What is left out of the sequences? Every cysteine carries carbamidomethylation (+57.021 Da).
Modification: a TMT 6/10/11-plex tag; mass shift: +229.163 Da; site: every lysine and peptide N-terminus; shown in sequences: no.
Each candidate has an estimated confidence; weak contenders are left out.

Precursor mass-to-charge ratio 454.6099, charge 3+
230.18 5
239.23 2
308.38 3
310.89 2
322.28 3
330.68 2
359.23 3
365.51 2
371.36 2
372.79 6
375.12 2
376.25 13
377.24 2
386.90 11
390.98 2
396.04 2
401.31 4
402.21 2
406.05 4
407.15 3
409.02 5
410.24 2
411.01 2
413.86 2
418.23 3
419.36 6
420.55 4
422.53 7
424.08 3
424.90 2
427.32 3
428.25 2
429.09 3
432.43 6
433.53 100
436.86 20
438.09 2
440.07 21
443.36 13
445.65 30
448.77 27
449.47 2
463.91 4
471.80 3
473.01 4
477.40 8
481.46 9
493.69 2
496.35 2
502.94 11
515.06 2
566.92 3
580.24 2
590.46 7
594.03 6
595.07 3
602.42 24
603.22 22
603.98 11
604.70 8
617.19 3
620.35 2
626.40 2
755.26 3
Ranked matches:
#1 QREELTK | 99%
Mods: only the fixed ones
Mass error: -0.1 ppm
Bonds covered: 4 of 6
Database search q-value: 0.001
Organism: Homo sapiens
Observed mass: 1360.808 Da
Residues whose order the peaks leave open: R2-E4
Fragment assignments: p-H2O 3+ = 448.77 | b5 2+ = 443.36 | y1 = 376.25 | y6 2+ = 502.94 | b4 2+ = 386.90 | y2 = 477.40 | y3 = 590.46 | y1 M+1 = 377.24

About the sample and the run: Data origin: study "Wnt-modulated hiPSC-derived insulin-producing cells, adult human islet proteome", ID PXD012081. Biological source: Homo sapiens. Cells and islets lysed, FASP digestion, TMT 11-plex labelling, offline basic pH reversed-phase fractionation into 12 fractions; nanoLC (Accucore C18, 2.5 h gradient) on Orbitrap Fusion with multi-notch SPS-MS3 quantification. Recorded for this sample: run type: fraction series; material: hiPSC-derived pancreatic endocrine cells and adult pancreatic islets (mixed in TMT pool); extract: basic pH reversed-phase peptide fraction. Proteolysis: trypsin. MS2 spectra: CID, acquired on Orbitrap Fusion. Expect fragment mass errors of up to 0.5 m/z.